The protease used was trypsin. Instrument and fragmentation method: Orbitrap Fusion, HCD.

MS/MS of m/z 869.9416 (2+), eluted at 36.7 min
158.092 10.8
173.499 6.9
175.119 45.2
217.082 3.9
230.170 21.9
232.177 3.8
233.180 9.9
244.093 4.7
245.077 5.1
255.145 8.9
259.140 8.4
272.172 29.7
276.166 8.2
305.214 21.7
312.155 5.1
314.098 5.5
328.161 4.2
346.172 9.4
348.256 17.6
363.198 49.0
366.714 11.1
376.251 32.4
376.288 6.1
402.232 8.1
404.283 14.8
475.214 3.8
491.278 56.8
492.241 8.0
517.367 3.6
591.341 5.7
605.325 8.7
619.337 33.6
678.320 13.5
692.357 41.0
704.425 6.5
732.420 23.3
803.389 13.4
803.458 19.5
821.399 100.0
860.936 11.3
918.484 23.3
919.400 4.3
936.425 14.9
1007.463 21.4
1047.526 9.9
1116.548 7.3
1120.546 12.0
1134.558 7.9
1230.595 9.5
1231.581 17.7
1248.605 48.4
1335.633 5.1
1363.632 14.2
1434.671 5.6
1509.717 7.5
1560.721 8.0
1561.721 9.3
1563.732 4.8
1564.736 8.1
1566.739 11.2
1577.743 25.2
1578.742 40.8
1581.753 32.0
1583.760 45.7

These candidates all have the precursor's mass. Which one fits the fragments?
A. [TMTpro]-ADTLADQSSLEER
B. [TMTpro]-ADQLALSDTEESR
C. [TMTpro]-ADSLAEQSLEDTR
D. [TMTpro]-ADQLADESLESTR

D, namely [TMTpro]-ADQLADESLESTR. Count the b and y ions that match: 6 for A, 12 for B, 7 for C and 20 for D.

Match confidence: 99%
What each peak is: [(821.399, "y7"), (491.278, "b2"), (363.198, "y3"), (1248.605, "y11"), (175.119, "y1"), (692.357, "y6"), (619.337, "b3"), (376.251, "b1"), (732.420, "b4"), (918.484, "b6"), (305.214, "tag ion"), (1007.463, "y9"), (803.458, "b5"), (1231.581, "y11-NH3"), (348.256, "a1"), (936.425, "y8"), (1363.632, "y12"), (803.389, "y7-H2O"), (1120.546, "y10"), (860.936, "parent-H2O(2+)"), (158.092, "y1-NH3"), (1047.526, "b7"), (346.172, "y3-NH3"), (605.325, "y5"), (259.140, "y2-NH3"), (276.166, "y2"), (492.241, "y4"), (1134.558, "b8"), (1116.548, "b8-H2O"), (704.425, "a4"), (591.341, "a3"), (245.077, "int(DE)"), (244.093, "int(DQ)"), (919.400, "y8-NH3"), (217.082, "int(ES)"), (475.214, "y4-NH3")]